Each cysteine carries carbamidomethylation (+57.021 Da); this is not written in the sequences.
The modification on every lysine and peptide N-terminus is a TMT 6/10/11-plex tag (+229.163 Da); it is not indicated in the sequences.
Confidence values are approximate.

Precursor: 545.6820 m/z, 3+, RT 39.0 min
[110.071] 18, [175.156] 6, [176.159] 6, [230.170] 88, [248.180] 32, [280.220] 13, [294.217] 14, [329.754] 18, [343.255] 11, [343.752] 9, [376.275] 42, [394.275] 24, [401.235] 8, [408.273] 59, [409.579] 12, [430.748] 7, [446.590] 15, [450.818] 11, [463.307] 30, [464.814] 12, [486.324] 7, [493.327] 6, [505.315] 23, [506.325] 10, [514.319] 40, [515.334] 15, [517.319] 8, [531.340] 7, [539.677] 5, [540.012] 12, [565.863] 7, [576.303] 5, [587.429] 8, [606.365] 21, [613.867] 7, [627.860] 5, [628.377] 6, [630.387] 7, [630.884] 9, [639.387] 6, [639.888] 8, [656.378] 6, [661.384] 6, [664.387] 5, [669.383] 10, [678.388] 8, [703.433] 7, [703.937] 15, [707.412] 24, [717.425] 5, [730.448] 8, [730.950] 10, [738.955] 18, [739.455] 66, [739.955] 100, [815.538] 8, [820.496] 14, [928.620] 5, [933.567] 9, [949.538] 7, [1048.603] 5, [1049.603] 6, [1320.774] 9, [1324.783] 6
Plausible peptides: {"KVEITTEK": "high"}
Calculated mass: 1634.0223 Da; Precursor mass error: +1.1 ppm; Bond coverage: 7 of 7; Protein's organism: Mus musculus; Observed mass: 1634.024 Da; Order taken from the database: none
Fragment ions:
[110.071] 18 (?), [175.156] 6 (?), [176.159] 6 (?), [230.170] 88 (intact tag), [248.180] 32 (?), [280.220] 13 (?), [294.217] 14 (b1++), [329.754] 18 (?), [343.255] 11 (?), [343.752] 9 (b2++), [376.275] 42 (y1), [394.275] 24 (?), [401.235] 8 (?), [408.273] 59 (b3++), [409.579] 12 (?), [430.748] 7 (?), [446.590] 15 (?), [450.818] 11 (?), [463.307] 30 (?), [464.814] 12 (b4++), [486.324] 7 (?), [493.327] 6 (?), [505.315] 23 (y2), [506.325] 10 (?), [514.319] 40 (?), [515.334] 15 (b5++), [517.319] 8 (?), [531.340] 7 (?), [539.677] 5 (precursor-H2O+++), [540.012] 12 (?), [565.863] 7 (b6++), [576.303] 5 (?), [587.429] 8 (b1), [606.365] 21 (y3), [613.867] 7 (?), [627.860] 5 (?), [628.377] 6 (?), [630.387] 7 (b7++), [630.884] 9 (b7++ 13C), [639.387] 6 (?), [639.888] 8 (?), [656.378] 6 (?), [661.384] 6 (?), [664.387] 5 (?), [669.383] 10 (?), [678.388] 8 (?), [703.433] 7 (?), [703.937] 15 (?), [707.412] 24 (y4), [717.425] 5 (?), [730.448] 8 (?), [730.950] 10 (?), [738.955] 18 (?), [739.455] 66 (?), [739.955] 100 (?), [815.538] 8 (b3), [820.496] 14 (y5), [928.620] 5 (b4), [933.567] 9 (?), [949.538] 7 (y6), [1048.603] 5 (y7), [1049.603] 6 (y7 13C), [1320.774] 9 (?), [1324.783] 6 (?)

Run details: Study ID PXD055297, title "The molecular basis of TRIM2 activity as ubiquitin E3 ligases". The study covers Homo sapiens and Mus musculus. Recorded for this sample: method: TMT isobaric labelling, high pH reversed-phase fractionation, nanoLC-MS/MS DDA; fraction: fraction 3. The digesting enzyme was trypsin. Frag. method: HCD.